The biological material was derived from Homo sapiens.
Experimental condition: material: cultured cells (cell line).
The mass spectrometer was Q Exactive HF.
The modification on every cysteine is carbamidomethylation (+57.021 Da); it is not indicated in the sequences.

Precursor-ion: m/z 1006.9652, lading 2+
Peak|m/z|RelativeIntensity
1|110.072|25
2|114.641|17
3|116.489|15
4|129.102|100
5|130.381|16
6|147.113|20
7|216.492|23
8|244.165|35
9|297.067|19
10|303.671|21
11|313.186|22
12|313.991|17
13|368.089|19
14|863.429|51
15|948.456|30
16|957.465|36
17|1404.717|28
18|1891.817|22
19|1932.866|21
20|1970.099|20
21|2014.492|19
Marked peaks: none made
Possible peptides: unknown